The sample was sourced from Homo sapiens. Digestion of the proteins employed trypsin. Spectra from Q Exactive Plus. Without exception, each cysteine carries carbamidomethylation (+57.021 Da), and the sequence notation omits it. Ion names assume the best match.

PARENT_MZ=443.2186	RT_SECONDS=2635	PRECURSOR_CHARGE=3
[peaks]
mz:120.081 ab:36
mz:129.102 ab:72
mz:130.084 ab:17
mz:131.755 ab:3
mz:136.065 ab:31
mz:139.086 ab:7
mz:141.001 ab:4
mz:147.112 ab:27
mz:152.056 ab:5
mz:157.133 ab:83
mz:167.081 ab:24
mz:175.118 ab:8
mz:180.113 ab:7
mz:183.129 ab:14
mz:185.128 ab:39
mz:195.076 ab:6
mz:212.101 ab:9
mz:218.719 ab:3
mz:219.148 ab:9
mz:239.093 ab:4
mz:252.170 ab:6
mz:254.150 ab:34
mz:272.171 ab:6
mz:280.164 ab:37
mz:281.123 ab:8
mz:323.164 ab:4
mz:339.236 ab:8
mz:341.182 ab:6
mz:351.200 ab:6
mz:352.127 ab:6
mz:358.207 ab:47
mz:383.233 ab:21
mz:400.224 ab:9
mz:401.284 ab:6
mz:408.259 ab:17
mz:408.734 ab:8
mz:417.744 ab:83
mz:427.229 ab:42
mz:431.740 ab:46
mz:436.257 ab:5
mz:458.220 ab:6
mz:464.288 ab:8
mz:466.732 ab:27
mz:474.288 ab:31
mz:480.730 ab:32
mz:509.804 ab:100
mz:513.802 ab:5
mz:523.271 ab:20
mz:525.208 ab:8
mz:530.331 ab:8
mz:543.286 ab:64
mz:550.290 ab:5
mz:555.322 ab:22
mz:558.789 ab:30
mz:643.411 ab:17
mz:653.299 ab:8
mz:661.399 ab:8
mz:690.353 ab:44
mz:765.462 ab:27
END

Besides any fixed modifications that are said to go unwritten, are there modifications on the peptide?
Yes, specifically phosphorylation on S4 and phosphorylation on S8.

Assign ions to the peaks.
147.112 y1
358.207 y3
525.208 y4
653.299 y5
185.128 b2
129.102 y1-18
130.084 y1-17
341.182 y3-17
427.229 y4-98
555.322 y5-98
765.462 y7-98
383.233 y7-98^2+
466.732 y8-98^2+
523.271 y9-98^2+
558.789 y10-98^2+
464.288 b5-98
157.133 a2
339.236 internal PLK
352.127 internal AIS[Phospho]

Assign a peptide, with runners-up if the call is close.
IAIS[Phospho]PLKS[Phospho]PNK
P(correct): 0.99

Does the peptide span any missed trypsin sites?
n = 1; after K7.

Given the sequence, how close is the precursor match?
By calculation the m/z is 443.2189, which means an error of -0.8 ppm.

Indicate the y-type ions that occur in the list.
y1, y3, y4 and y5.

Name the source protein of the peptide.
Protein lin-54 homolog (LIN54, Q6MZP7), residues 307 to 317.